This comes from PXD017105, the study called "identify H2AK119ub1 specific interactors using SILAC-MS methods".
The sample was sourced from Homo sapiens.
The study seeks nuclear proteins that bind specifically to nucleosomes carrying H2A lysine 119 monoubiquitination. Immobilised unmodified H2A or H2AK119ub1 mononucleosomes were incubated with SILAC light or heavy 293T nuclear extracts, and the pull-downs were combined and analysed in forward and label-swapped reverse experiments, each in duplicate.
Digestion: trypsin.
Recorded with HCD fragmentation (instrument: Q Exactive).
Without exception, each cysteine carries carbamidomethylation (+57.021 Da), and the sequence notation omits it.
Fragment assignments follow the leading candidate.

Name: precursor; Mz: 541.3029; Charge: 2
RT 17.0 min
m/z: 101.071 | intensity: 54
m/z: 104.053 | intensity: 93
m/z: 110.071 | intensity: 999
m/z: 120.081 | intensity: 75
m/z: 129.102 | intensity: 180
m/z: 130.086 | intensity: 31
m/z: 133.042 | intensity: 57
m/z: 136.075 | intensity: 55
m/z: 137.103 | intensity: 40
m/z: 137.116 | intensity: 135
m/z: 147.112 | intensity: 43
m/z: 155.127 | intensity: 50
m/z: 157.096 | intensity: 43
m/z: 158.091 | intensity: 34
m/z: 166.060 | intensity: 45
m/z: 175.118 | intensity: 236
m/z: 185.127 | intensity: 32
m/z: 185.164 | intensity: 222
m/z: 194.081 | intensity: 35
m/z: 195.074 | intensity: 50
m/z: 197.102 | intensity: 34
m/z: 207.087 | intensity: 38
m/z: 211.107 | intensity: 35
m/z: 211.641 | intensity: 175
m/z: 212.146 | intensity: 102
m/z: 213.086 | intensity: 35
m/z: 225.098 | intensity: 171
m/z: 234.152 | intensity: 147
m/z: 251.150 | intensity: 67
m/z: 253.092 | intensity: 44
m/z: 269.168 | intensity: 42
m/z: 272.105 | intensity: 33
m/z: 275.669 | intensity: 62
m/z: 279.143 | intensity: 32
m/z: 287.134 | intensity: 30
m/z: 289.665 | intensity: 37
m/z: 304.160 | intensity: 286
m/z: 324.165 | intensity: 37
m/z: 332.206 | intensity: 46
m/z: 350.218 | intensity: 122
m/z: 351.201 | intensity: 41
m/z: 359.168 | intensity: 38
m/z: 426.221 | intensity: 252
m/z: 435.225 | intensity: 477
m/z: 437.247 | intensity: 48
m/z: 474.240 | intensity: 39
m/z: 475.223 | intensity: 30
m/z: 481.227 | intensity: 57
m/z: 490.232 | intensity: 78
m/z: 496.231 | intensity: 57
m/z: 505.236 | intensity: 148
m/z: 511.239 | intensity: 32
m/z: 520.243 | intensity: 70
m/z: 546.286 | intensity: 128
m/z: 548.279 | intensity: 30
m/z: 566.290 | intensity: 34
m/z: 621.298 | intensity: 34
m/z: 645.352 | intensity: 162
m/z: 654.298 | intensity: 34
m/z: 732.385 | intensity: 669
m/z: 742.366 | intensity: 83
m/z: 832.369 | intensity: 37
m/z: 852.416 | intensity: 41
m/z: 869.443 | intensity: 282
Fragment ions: 110.071 imm. H | 158.091 y1-NH3 | 175.118 y1 | 185.164 a2 | 197.102 int(HS-CO) | 207.087 int(HS-H2O) | 225.098 int(HS) | 251.150 int(IH) | 287.134 y2-NH3 | 304.160 y2 | 324.165 int(HSV) | 332.206 b3-H2O | 350.218 b3 | 426.221 y7-H2O++ | 435.225 y7++ | 437.247 b4 | 546.286 y4 | 645.352 y5 | 732.385 y6 | 852.416 y7-NH3 | 869.443 y7
Candidate: VIHSVLEER
How sure: 99%
Modifications: none | Molecular formula: C47H80N14O15 | Precursor mass error: -1.4 ppm | Bonds covered: 6 of 8 | Protein: Bifunctional 3'-5' exonuclease/ATP-dependent helicase WRN (WRN, Q14191) | Position in protein: 556-564 | Species: Homo sapiens | Order taken from the database: V1-I2, L6-E7